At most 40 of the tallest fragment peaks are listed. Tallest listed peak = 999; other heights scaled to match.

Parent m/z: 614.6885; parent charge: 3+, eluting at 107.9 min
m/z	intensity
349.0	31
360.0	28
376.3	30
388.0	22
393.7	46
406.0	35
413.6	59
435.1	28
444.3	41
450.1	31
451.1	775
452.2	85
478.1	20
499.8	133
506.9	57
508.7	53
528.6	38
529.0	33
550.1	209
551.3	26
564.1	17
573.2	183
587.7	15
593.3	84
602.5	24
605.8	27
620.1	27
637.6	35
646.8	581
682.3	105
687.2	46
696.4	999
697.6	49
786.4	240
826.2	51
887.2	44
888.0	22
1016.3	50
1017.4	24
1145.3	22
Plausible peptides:
1. [TMTpro]-APTLVTEEM[Oxidation]VK[TMTpro] - firm, 99%
Modified residues: a TMTpro tag on the N-terminus, oxidation on M9 and a TMTpro tag on K11; Cleavages seen: 7 of 10; Measured neutral mass: 1841.044 Da; Order not shown by the fragments: A1-L4
Matched peaks: y1 451.1; y2 550.1; y3^2+ 349.0; y4 826.2; y4^2+ 413.6; y5^2+ 478.1; y6^2+ 528.6; b4 687.2; b5 786.4; b5^2+ 393.7; b6 887.2; b6^2+ 444.3; b7 1016.3; b7^2+ 508.7; b8 1145.3; b8^2+ 573.2; b9^2+ 646.8; b10^2+ 696.4; b6-18^2+ 435.1; b7-18^2+ 499.8; b9-18^2+ 637.6; y1 M+1 452.2; y2 M+1 551.3; b7 M+1 1017.4

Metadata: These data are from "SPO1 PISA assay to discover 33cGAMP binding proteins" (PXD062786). The sample material stems from Bacillus phage SPO1. The sample: material: phage-infected cell lysate; extract: soluble protein after heat treatment (PISA); multiplexed conditions: buffer control, 3′3′-cGAMP 200 µM, 3′3′-cGG 200 µM; heat gradient 48–58 °C. Digestion of the proteins employed trypsin. Spectra were acquired by CID fragmentation; the instrument was Orbitrap Eclipse. Fragment m/z values are accurate only to about 0.5.